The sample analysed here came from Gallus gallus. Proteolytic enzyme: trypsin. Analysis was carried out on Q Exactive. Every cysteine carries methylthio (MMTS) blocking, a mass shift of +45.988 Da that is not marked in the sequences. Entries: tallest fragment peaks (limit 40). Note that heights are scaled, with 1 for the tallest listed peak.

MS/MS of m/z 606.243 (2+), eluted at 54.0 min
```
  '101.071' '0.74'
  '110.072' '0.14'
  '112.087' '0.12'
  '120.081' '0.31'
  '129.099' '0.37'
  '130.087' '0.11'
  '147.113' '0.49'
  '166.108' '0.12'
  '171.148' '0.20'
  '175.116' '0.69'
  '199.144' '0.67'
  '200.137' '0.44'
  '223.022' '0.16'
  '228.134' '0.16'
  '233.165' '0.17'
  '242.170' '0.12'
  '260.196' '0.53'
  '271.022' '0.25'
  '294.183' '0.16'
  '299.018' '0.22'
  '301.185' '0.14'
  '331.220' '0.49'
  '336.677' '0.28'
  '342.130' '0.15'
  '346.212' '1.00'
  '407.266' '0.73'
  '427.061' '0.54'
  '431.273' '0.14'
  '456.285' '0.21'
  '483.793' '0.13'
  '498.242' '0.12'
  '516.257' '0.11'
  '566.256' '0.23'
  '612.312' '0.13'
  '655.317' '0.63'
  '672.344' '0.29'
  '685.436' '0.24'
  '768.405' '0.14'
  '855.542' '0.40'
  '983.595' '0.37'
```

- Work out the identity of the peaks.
  imm Q 101.071; imm R-NH3 112.087; y1 175.116; y2 331.220; y5^2 336.677; internal PED 342.130; b3 427.061; y5-NH3 655.317; y5 672.344; y6-NH3 768.405

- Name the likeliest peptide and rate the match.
  CCQLPEDRR (confidence 99%)

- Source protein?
  Albumin (ALB, A0A8V0XJ14), residues 465 to 473.

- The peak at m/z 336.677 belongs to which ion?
  It is y5^2 at m/z 336.677: the last 5 residues (PEDRR), charge 2+.

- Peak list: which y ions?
  y1, y2 and y5.

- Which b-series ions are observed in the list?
  b3.